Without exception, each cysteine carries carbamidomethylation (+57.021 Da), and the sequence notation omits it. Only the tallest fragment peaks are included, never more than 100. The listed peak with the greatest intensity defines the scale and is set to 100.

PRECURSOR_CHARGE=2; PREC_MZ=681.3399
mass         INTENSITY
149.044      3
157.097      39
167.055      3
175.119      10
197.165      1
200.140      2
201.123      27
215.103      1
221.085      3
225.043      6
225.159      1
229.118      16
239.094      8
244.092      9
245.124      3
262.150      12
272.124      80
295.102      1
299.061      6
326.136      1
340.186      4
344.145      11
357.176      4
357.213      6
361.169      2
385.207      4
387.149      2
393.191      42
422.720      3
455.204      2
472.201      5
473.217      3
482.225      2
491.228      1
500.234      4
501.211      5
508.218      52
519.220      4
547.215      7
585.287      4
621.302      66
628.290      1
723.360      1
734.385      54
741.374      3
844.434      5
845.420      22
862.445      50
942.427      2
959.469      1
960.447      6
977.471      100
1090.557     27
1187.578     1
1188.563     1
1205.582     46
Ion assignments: [(175.119, "y1"), (262.150, "y2"), (393.191, "y3"), (508.218, "y4"), (621.302, "y5"), (734.385, "y6"), (862.445, "y7"), (977.471, "y8"), (1090.557, "y9"), (1205.582, "y10"), (157.097, "b2"), (272.124, "b3"), (385.207, "b4"), (500.234, "b5"), (628.290, "b6"), (741.374, "b7"), (245.124, "y2-NH3"), (844.434, "y7-H2O"), (845.420, "y7-NH3"), (422.720, "y7-H2O++"), (959.469, "y8-H2O"), (960.447, "y8-NH3"), (1188.563, "y10-NH3"), (482.225, "b5-H2O"), (723.360, "b7-H2O"), (357.213, "a4"), (201.123, "int(DL-CO)"), (215.103, "int(VD)"), (229.118, "int(DL)"), (244.092, "int(DQ)"), (344.145, "int(DLD)"), (357.176, "int(LDQ)"), (472.201, "int(DLDQ)")]
Putative peptide: GVDLDQLLDMSR (prob. 99%)
Modified residues: none | Molecular formula: C56H96N16O21S | Calculated mass: 1360.6657 Da | Error: -0.3 ppm | Explained intensity: 91% | Cleavages seen: 10 of 11 | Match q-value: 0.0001 | From protein: Small ribosomal subunit protein uS19 (rps-15, Q9XVP0) | Precursor neutral mass: 1360.665 Da

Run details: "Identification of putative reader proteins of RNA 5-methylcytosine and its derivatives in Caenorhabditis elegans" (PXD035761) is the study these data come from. The biological material was derived from Caenorhabditis elegans. Conditions of this sample: material: whole worm lysate, RNA bait pulldown; time: gravid adult; medium: NGM plates with E. coli HB101. The protein sample was treated with trypsin for digestion. Mass spectrometer: Q Exactive. Where isotope peaks gave a fragment's charge, it was converted to its singly charged m/z.